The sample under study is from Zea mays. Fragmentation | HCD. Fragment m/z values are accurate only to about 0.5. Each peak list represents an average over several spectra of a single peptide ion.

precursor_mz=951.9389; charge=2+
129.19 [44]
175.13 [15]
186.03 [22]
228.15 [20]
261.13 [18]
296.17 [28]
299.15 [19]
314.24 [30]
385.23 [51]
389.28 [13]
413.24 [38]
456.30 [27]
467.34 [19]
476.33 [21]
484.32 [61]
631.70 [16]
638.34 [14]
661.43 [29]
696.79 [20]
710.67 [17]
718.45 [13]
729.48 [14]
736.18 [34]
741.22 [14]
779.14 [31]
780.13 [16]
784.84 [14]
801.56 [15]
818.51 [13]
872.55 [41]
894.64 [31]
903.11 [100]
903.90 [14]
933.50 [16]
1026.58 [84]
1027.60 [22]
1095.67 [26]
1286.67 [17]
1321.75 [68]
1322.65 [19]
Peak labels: y3 at 261.13, y5 at 389.28, y6 at 476.33, y9 at 661.43, y10 at 718.45, y12 at 872.55, y14 at 1026.58, y16 at 1322.65, b3 at 314.24, b4 at 413.24, b5 at 484.32, y1-H2O at 129.19, y15-H3PO4 at 1095.67, y17-H3PO4 at 1321.75, b3-H2O at 296.17, b5-NH3 at 467.34, b10-H3PO4 at 933.50, b20-H3PO4++ at 801.56, a4 at 385.23, a5 or y13-H2O++ at 456.30, y17++ or b7 at 710.67, precursor-H3PO4++ at 903.11, y14 13C at 1027.60
Proposed sequence: GKQVAPES(ph)PGPGGGGASGAGGK
Probability: 99%
Could also be: nothing close
Backbone bonds with an ion: 11 of 21
Residues the ladder does not order: G1-Q3, E7-S8, P9-G10, P11-G12, G14-A16, G18-A19, G20-K22